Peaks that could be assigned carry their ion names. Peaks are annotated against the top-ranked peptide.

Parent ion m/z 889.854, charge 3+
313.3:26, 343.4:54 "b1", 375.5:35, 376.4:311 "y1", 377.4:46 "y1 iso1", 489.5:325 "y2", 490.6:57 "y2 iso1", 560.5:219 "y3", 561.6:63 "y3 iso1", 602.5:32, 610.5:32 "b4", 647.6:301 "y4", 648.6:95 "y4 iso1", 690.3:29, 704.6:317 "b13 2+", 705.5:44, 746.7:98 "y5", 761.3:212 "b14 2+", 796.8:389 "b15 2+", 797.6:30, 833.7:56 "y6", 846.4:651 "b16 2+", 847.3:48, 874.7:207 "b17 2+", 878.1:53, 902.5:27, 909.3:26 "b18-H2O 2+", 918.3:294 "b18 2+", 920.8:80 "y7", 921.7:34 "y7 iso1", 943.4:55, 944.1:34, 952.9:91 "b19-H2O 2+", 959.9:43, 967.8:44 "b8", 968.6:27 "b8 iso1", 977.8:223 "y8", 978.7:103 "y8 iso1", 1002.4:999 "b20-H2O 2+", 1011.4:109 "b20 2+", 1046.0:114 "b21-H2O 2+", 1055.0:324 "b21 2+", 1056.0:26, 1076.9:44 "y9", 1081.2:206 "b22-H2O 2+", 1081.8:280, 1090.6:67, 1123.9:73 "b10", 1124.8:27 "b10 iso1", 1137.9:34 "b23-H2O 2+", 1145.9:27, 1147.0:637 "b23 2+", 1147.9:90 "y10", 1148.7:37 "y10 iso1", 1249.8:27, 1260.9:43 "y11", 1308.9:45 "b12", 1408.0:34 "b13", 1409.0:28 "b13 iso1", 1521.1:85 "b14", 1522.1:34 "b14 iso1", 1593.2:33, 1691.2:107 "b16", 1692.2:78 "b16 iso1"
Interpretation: [TMT6plex]-LPAVGGNEGVGQVIAVGSSVSALK[TMT6plex] (confidence 0.99)
Elemental formula: C112[13C]8H205N29[15N]2O36
Calculated monoisotopic mass: 2666.5373 Da
Intensity explained: 89%
Bonds covered: 16 of 23
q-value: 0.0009
Protein's organism: Mus musculus

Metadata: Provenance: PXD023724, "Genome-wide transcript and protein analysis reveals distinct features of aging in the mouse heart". This sample is of Mus musculus origin. Cross-sectional aging study of hearts from genetically diverse Diversity Outbred mice at 6, 12 and 18 months of age, combining transcriptome and TMT proteome data to find age-related changes and genetic loci modulating them. Ten mice of mixed age and sex were labelled per TMT 10-plex batch, and each batch was fractionated. Proteolysis: trypsin. Fragment spectra were generated by CID and measured on Orbitrap Fusion. The fragment scans are low resolution (about ±0.5 m/z).